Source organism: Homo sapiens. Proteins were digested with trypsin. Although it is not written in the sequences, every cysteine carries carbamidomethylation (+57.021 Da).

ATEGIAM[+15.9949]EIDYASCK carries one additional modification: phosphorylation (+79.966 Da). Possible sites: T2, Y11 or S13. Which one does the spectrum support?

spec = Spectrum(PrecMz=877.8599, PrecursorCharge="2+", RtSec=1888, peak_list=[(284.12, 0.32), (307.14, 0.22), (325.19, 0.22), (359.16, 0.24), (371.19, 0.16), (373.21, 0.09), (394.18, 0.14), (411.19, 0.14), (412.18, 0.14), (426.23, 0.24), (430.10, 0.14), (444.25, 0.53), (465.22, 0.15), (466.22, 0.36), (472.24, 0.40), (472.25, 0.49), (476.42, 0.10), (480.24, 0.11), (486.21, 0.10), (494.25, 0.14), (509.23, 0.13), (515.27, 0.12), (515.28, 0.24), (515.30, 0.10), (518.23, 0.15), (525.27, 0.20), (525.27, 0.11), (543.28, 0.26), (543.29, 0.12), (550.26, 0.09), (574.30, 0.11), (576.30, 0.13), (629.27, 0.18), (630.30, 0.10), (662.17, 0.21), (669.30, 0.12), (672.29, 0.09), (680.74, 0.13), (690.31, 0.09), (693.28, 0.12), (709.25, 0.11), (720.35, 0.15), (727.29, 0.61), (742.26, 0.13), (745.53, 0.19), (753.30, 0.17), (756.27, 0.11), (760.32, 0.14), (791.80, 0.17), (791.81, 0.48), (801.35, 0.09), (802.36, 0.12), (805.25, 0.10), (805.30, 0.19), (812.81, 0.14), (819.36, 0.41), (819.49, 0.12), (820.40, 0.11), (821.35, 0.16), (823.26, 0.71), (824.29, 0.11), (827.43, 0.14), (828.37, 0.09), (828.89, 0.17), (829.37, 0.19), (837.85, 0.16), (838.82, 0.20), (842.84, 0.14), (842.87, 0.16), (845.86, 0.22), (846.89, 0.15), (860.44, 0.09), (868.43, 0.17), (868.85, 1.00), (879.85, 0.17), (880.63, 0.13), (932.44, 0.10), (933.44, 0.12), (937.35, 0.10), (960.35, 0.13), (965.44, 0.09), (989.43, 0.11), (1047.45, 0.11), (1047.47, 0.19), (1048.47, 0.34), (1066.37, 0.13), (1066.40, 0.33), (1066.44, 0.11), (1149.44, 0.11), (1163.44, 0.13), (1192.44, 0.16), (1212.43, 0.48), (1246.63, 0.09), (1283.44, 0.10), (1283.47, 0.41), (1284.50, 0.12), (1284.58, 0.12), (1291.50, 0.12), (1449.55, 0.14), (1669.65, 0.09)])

The modification sits at Y11, so the peptide is ATEGIAM[+15.9949]EIDY[+79.9663]ASCK. What is seen for y3 at 394.18 and y4 at 465.22 fits Y11 and does not fit S13. The assignment to Y11 agrees with y12^2 at 727.29, y13^2 at 791.81 and y6 at 823.26, while the assignment to T2 does not.

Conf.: 99%
Fragment matches: 307.14: y2, 394.18: y3, 465.22: y4, 823.26: y6, 1212.43: y9, 1283.47: y10, 727.29: y12^2, 791.81: y13^2, 359.16: b4, 472.24: b5, 543.28: b6, 690.31: b7, 819.36: b8, 932.44: b9, 1047.47: b10, 805.25: y6-18, 284.12: b3-18, 525.27: b6-18, 672.29: b7-18, 801.35: b8-18, 444.25: a5, 515.28: a6, 845.86: prec-64^2, 868.85: prec-18^2, 371.19: internal EGIA